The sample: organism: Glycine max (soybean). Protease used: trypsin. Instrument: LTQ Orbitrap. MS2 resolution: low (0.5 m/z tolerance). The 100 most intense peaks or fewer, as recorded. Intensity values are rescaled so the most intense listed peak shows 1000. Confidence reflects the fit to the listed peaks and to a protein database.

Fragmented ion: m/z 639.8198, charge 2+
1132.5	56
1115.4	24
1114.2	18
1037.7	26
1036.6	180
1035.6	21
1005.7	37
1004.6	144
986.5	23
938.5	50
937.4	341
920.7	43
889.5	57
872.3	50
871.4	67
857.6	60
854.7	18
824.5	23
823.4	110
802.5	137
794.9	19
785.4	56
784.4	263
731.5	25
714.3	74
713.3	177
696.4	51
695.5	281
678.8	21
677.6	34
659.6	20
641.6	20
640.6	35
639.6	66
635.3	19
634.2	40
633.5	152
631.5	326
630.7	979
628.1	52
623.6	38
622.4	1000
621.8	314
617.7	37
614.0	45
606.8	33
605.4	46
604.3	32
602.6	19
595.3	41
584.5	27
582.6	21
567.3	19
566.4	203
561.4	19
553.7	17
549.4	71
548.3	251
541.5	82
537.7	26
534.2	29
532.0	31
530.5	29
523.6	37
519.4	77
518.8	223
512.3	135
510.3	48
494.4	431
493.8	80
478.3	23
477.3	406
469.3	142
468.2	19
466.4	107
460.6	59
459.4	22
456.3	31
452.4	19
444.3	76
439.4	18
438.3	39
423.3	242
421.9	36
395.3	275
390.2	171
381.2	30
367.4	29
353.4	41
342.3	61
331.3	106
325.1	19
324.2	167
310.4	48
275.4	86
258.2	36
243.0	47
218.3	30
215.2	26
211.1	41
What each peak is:
y2 +QK: 275.4
y3 +D: 390.2
y4 +S: 477.3
y5 +A: 548.3
y6 +F: 695.5
y7 +Q: 823.4
y8 +N: 937.4
y8++: 469.3
y9 +V: 1036.6
y9++: 518.8
b3 +EIV: 342.3
b4 +N: 456.3
b5 +Q: 584.5
b6 +F: 731.5
b7 +A: 802.5
b8 +S: 889.5
b9 +D: 1004.6
b10 +Q: 1132.5
y2-NH3: 258.2
b3-H2O: 324.2
b4-H2O: 438.3
b5-H2O: 566.4
b6-H2O: 713.3
b7-H2O: 784.4
b9-H2O: 986.5
a2: 215.2
p-H2O++: 630.7
y4 M+1: 478.3
y5 M+1: 549.4
y6 M+1: 696.4
y7 M+1: 824.5
y8 M+1: 938.5
b9 M+1: 1005.7
y9 M+1: 1037.7
Best hit: EIVNQFASDQK
Probability correct: 99%
Modified residues: none | Monoisotopic mass: 1277.6252 Da | Explained intensity: 49% | Bonds covered: 9 of 10 | Observed mass: 1277.625 Da | Order not fixed by the main ion series: E1-I2